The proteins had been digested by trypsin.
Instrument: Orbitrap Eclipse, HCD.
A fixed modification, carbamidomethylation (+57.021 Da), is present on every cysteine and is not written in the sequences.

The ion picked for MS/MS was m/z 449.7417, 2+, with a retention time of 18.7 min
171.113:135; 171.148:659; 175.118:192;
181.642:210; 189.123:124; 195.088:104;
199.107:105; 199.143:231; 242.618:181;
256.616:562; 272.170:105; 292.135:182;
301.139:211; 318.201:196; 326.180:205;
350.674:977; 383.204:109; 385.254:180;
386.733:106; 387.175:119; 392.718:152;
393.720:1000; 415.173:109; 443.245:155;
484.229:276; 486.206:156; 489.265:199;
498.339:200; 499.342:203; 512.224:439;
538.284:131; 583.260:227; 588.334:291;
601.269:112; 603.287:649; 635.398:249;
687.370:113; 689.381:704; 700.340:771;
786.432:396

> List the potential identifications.
VVPGYGHAV
Estimated probability: 99%

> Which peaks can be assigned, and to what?
171.11 is y2-18; 171.15 is a2; 189.12 is y2; 199.14 is b2; 326.18 is y3; 350.67 is y7(2+); 383.20 is y4; 415.17 is internal GYGH; 512.22 is internal PGYGH; 583.26 is internal PGYGHA; 603.29 is y6; 700.34 is y7

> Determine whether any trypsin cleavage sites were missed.
No site was missed.